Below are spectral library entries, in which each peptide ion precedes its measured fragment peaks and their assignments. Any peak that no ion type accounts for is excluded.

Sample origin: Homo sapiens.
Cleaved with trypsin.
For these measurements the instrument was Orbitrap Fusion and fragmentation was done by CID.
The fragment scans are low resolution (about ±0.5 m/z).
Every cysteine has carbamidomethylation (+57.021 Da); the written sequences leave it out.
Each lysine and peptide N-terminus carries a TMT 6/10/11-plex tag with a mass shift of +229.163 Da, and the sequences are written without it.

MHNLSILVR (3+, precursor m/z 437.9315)
274.1 [5] [y2]
306.7 [83] [b3++]
363.2 [59] [b4++]
387.3 [24] [y3]
397.9 [26] [b5-H2O++]
406.8 [16] [b5++]
432.2 [31] [prec-H2O+++]
454.3 [13] [b6-H2O++]
463.3 [8] [b6++]
498.3 [26] [b2]
499.3 [6] [b2 iso1]
500.3 [24] [y4]
587.4 [100] [y5]
588.5 [20] [y5 iso1]
612.4 [11] [b3]
700.5 [13] [y6]
Match probability: 0.99